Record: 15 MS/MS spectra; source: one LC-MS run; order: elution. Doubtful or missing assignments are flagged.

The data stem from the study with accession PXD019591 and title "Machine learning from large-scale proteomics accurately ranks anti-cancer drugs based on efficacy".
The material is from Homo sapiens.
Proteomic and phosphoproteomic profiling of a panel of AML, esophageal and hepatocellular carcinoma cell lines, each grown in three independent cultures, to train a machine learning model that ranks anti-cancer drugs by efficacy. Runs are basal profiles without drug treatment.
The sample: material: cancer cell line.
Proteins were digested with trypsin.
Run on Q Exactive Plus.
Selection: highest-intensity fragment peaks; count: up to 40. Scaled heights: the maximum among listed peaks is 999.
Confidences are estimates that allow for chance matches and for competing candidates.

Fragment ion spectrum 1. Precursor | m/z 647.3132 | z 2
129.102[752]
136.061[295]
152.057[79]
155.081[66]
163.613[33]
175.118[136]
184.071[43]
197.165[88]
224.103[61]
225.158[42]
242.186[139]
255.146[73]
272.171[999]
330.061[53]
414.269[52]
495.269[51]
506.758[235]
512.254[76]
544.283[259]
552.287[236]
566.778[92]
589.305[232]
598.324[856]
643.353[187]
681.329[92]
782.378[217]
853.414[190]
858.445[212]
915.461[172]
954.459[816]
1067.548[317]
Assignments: y1 +R at 175.12, y2 +P at 272.17, b2 +KL at 242.19, b4 +TA at 414.27, y2-NH3 at 255.15, y5-H3PO4 at 495.27, y6-H3PO4 at 552.29, y7-H3PO4 at 681.33, y8-H3PO4 at 782.38, y9-H3PO4 at 853.41, y10-H3PO4 at 954.46, y11-H3PO4 at 1067.55, b2-NH3 at 225.16, parent-H3PO4 2+ at 598.32, int(GP) at 155.08
Potential peptides: {"KLTATEGPGS(ph)PR": "high"}
Modifications: phosphorylation on S10; Formula: C51H89N16O21P; Protein match: RBBP8 N-terminal-like protein (RBBP8NL, Q8NC74); Location: 636-647; Taxon: Homo sapiens

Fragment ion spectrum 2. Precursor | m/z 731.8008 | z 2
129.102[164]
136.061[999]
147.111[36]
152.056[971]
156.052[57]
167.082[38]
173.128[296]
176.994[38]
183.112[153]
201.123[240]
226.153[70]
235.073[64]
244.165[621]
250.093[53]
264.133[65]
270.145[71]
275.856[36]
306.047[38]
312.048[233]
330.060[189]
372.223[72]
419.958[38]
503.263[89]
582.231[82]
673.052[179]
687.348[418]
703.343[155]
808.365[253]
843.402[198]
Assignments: y1 +K at 147.11, y2 +P at 244.17, y3 +Q at 372.22, y4 +M at 503.26, y6 +PS at 687.35, b2 +VT at 201.12, y1-H2O at 129.10, y2-H2O at 226.15, y8-H3PO4 at 843.40, b2-H2O at 183.11, b3-H2O at 270.15, a2 at 173.13
Potential peptides: {"VTSSM(ox)SS(ph)PSMQPK": "medium", "VTSSM(ox)S(ph)SPSMQPK": "very low"}
Positional isomers that this scan does not fully resolve.
Protein match: Liprin-alpha-1 (PPFIA1, Q13136); Location: 1166-1178; Taxon: Homo sapiens

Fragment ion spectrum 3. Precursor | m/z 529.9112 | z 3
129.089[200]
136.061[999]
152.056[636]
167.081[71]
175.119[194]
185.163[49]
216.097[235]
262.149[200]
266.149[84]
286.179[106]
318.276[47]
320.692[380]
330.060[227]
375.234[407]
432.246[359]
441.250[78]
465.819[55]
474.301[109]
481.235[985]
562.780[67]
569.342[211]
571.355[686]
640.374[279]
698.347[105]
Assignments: y1 +R at 175.12, y2 +S at 262.15, y3 +I at 375.23, y4 +V at 474.30, y5 +P at 571.36, y5 2+ at 286.18, y10 2+ at 562.78, b2 +TN at 216.10, y6-H3PO4 at 640.37, y6-H3PO4 2+ at 320.69
Potential peptides: {"TNTM(ox)NGSKS(ph)PVISR": "fairly high"}
Modifications: oxidation on M4 and phosphorylation on S9; Formula: C60H107N20O26PS; Protein match: Protein enabled homolog (ENAH, Q8N8S7); Location: 500-513; Taxon: Homo sapiens

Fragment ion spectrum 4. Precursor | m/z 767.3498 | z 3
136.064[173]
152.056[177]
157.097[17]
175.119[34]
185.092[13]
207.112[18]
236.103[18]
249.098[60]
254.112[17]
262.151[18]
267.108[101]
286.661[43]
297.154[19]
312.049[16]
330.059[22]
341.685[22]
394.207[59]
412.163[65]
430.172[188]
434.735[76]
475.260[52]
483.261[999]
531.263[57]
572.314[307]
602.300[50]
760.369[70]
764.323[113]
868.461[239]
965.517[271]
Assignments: y1 +R at 175.12, y2 +S at 262.15, y5 +GGV at 475.26, y6 +P at 572.31, y6 2+ at 286.66, y9 +PAQ at 868.46, y9 2+ at 434.74, y10 +P at 965.52, y10 2+ at 483.26, b2 +EH at 267.11, b3 +Y at 430.17, y7-H2O 2+ at 341.69, b2-H2O at 249.10, b3-H2O at 412.16, int(GV) at 157.10, int(SP) at 185.09, int(PAQ) at 297.15, int(PPAQ) at 394.21
Potential peptides: {"EHYPVSSPSS(ph)PSPPAQPGGVSR": "very low", "EHYPVSS(ph)PSSPSPPAQPGGVSR": "very low", "EHYPVSSPSSPS(ph)PPAQPGGVSR": "very low", "EHYPVSSPS(ph)SPSPPAQPGGVSR": "very low"}
Positional isomers that this scan does not fully resolve.

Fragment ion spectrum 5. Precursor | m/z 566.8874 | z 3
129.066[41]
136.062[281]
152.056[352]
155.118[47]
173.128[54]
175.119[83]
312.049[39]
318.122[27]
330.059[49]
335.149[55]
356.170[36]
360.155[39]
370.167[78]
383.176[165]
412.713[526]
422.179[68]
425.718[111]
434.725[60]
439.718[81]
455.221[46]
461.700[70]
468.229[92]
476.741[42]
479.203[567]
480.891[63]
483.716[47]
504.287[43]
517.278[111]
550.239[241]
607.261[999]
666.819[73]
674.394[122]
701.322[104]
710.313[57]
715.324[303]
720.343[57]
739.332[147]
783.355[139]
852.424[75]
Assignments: y1 +R at 175.12, y2 +C(cam) at 335.15, y3 +S at 422.18, y4 +G at 479.20, y5 +A at 550.24, y6 +G at 607.26, y7 +L at 720.34, y2-NH3 at 318.12, y13-H3PO4 2+ at 666.82
Potential peptides: {"TS(ph)C(cam)RLS(ph)GGLGAGSC(cam)R": "low", "T(ph)SC(cam)RLS(ph)GGLGAGSC(cam)R": "very low", "T(ph)S(ph)C(cam)RLSGGLGAGSC(cam)R": "very low"}
Positional isomers that this scan does not fully resolve.
Protein match: Keratin, type I cytoskeletal 17 (KRT17, Q04695); Location: 27-41; Taxon: Homo sapiens

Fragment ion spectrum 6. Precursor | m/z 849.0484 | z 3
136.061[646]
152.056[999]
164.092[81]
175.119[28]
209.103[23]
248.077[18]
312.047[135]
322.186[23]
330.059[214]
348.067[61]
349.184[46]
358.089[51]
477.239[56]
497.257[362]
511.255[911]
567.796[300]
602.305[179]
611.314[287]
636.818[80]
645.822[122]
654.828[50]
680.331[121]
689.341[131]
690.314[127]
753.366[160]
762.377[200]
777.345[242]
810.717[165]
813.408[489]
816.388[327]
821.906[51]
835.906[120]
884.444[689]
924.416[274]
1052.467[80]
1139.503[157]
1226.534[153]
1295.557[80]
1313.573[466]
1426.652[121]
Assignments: y1 +R at 175.12, y3 +SS at 349.18, y4 +Q at 477.24, b7 at 813.41, b8 +A at 884.44, b9 2+ +H at 511.26, b10 2+ +L at 567.80, b11 2+ +S at 611.31, b12 2+ +S at 654.83, b14 2+ +SQ at 762.38, b15 2+ +F at 835.91, y7-H3PO4 at 690.31, y8-H3PO4 at 777.35, y9-H3PO4 at 924.42, y10-H3PO4 at 1052.47, y11-H3PO4 at 1139.50, y12-H3PO4 at 1226.53, y13-H3PO4 at 1313.57, y14-H3PO4 at 1426.65, b11-H2O 2+ at 602.31, b12-H2O 2+ at 645.82, b13-H2O 2+ at 689.34, b14-H2O 2+ at 753.37, parent-H3PO4 3+ at 816.39, int(AH) at 209.10, int(AHL) at 322.19
Potential peptides: {"RLLEGEDAHLSSSQFSSGS(ph)QSSR": "medium", "RLLEGEDAHLSSSQFSS(ph)GSQSSR": "very low"}
Positional isomers that this scan does not fully resolve.
Protein match: Keratin, type I cytoskeletal 14 (KRT14, P02533); Location: 417-439; Taxon: Homo sapiens

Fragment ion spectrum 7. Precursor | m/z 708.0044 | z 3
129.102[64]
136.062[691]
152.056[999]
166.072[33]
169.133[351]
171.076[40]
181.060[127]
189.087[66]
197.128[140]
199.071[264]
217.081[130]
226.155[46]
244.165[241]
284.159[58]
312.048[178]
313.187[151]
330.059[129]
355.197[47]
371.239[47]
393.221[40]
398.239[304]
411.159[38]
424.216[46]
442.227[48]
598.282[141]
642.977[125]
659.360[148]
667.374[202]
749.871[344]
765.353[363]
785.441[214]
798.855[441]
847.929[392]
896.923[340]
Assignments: y2 +PK at 244.17, y3 +S(ph) at 411.16, y6 +PEK at 765.35, y14 2+ at 798.86, y16 2+ +PV at 896.92, y16 3+ at 598.28, b2 +ES at 217.08, y1-H2O at 129.10, y2-H2O at 226.16, y3-H3PO4 at 313.19, y6-H3PO4 at 667.37, y14-H3PO4 2+ at 749.87, y16-H3PO4 2+ at 847.93, b2-H2O at 199.07, a2 at 189.09, int(PV-CO) at 169.13, int(PV) at 197.13, int(PVS) at 284.16, int(PEK) at 355.20
Potential peptides: {"ESLPVSGEESQLTPEKS(ph)PK": "fairly high"}
Modifications: phosphorylation on S17; Formula: C87H145N22O37P; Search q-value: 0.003; Protein match: A-kinase anchor protein 11 (AKAP11, Q9UKA4); Location: 969-987; Taxon: Homo sapiens

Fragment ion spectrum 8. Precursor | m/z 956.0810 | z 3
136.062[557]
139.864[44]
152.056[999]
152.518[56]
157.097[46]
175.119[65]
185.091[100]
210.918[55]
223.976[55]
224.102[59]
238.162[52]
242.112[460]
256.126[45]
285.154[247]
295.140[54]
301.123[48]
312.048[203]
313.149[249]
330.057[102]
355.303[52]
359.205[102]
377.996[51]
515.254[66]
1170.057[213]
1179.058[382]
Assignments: y1 +R at 175.12, y3 +PS at 359.21, b2 +SP at 185.09, b3 +G at 242.11, b4 +A at 313.15, y5-H3PO4 at 515.25, b3-H2O at 224.10, b4-H2O at 295.14, a2 at 157.10, a4 at 285.15, int(APS) at 256.13
Potential peptides: {"SPGAPSAGEAEARPSPSTT(ph)PLPDSS(ph)PSR": "very low", "SPGAPSAGEAEARPS(ph)PSTTPLPDSS(ph)PSR": "very low"}
Positional isomers that this scan does not fully resolve.

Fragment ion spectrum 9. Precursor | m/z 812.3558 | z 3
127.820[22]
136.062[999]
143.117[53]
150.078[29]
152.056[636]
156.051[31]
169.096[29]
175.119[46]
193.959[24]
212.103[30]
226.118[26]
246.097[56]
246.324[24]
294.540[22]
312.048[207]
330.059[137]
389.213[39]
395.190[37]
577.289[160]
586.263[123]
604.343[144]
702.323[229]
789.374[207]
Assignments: y1 +R at 175.12, y3 +VD at 389.21, y5 +ST at 577.29, y7 +PD at 789.37, y7 2+ at 395.19, y11-H3PO4 2+ at 586.26, a2 at 143.12
Potential peptides: {"GLPNGPTHAFSSPSES(ph)PDSTVDR": "low", "GLPNGPTHAFSSPS(ph)ESPDSTVDR": "very low", "GLPNGPTHAFSS(ph)PSESPDSTVDR": "very low"}
Positional isomers that this scan does not fully resolve.

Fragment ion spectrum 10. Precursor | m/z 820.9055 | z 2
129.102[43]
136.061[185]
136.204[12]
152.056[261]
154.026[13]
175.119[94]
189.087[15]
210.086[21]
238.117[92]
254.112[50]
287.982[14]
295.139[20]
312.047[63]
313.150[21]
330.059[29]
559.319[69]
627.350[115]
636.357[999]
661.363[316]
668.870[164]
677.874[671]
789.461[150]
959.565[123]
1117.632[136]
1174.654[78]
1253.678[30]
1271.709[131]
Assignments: y1 +R at 175.12, y5 at 661.36, y6 +K at 789.46, y8 +GI at 959.57, y10 +GT at 1117.63, y10 2+ at 559.32, y11 +G at 1174.65, y12 +P at 1271.71, y12 2+ at 636.36, b2 +ST at 189.09, y12-H2O 2+ at 627.35, y13-H3PO4 2+ at 677.87, int(PGGT) at 313.15
Potential peptides: {"STT(ph)PGGTGIKPFLER": "high"}
Modifications: phosphorylation on T3; Formula: C69H114N19O25P; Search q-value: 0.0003; Protein match: Anillin (ANLN, Q9NQW6); Location: 362-376; Taxon: Homo sapiens

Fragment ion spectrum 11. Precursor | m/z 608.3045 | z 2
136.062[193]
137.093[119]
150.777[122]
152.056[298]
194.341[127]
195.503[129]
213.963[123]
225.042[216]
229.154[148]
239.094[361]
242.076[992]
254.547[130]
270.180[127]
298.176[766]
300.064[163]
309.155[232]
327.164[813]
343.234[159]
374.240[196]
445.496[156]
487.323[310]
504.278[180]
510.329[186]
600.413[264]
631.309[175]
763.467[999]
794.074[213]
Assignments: y3 +NLK at 374.24, y4 +I at 487.32, y5 +I at 600.41, y6 +Y at 763.47, b3-H3PO4 at 242.08, b6-H3PO4 at 631.31, int(YIIN) at 504.28
Potential peptides: {"S(ph)DGIYIINLK": "high"}
Modifications: phosphorylation on S1; Formula: C52H87N12O19P; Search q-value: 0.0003

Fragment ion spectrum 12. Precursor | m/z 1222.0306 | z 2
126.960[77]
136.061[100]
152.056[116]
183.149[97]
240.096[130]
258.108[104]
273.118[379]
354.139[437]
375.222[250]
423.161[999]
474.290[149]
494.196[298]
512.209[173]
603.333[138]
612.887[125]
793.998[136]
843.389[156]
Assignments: y3 +VEK at 375.22, y4 +V at 474.29, y5 +E at 603.33, b2 +EQ at 258.11, b2-H2O at 240.10, b3-H2O at 354.14, b5-H2O at 512.21, int(NSA) at 273.12
Potential peptides: {"EQNSALPTSS(ph)QDEELMEVVEK": "very low", "EQNSALPTS(ph)SQDEELMEVVEK": "very low", "EQNSALPT(ph)SSQDEELMEVVEK": "very low", "EQNS(ph)ALPTSSQDEELMEVVEK": "very low"}
Positional isomers that this scan does not fully resolve.

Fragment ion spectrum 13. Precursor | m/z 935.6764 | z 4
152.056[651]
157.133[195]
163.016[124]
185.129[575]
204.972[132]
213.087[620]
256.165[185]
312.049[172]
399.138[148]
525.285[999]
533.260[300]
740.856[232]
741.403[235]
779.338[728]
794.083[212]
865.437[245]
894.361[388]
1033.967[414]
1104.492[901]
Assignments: y4 at 533.26, y6 +MD at 779.34, y7 +D at 894.36, y9 +PI at 1104.49, b2 +LA at 185.13, b3 +A at 256.17, b7 at 741.40, y13-H3PO4 2+ at 740.86, b10-H3PO4 2+ at 525.29, a2 at 157.13, int(PD) at 213.09
Potential peptides: {"LAALKDEPQT(ph)VPDVPSFGESPPLS(ph)PIDMDTQER": "low", "LAALKDEPQTVPDVPSFGES(ph)PPLS(ph)PIDMDTQER": "very low", "LAALKDEPQTVPDVPS(ph)FGESPPLS(ph)PIDMDTQER": "very low"}
Positional isomers that this scan does not fully resolve.
Protein match: Transcription factor JunD (JUND, P17535); Location: 236-268; Taxon: Homo sapiens

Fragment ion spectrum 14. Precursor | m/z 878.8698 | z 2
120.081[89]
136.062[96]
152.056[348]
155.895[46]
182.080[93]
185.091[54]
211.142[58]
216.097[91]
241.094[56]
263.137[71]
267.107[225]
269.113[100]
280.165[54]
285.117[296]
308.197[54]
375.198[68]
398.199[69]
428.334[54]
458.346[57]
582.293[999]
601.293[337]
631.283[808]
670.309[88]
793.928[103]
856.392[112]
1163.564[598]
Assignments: y3 +AER at 375.20, y5 +PE at 601.29, y10 2+ at 631.28, b2 +NT at 216.10, y6-H3PO4 at 670.31, y7-H3PO4 at 856.39, y10-H3PO4 at 1163.56, y10-H3PO4 2+ at 582.29, b3-H3PO4 at 285.12, b4-H3PO4 at 398.20, int(LP) at 211.14, int(LPP) at 308.20
Potential peptides: {"NTS(ph)LPPLWS(ph)PEAER": "fairly high", "NT(ph)SLPPLWS(ph)PEAER": "very low"}
Positional isomers that this scan does not fully resolve.
Modifications: phosphorylation on S3 and phosphorylation on S9; Formula: C71H111N19O29P2; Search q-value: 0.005; Protein match: Nuclear pore complex protein Nup153 (NUP153, P49790); Location: 201-214; Taxon: Homo sapiens

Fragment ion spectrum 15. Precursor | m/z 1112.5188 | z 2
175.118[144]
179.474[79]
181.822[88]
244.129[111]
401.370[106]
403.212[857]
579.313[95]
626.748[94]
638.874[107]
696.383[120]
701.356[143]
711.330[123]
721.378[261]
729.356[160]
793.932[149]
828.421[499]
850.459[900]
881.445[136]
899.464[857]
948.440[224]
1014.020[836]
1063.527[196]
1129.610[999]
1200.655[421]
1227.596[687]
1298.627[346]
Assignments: y1 +R at 175.12, y3 +PM at 403.21, y8 at 948.44, b2 +KD at 244.13, b6 at 729.36, b7 +V at 828.42, b8 +A at 899.46, y6-H3PO4 at 696.38, y8-H3PO4 at 850.46, y11-H3PO4 at 1227.60, y12-H3PO4 at 1298.63, b8-H2O at 881.45, a6 at 701.36, parent-H3PO4 2+ at 1063.53
Potential peptides: {"KDEWGLVAPIS(ph)PGPLT(ph)PMR": "fairly high"}
Modifications: phosphorylation on S11 and phosphorylation on T16; Formula: C94H152N24O32P2S; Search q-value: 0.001; Protein match: Microtubule-associated protein 2 (MAP2, P11137); Location: 275-293; Taxon: Homo sapiens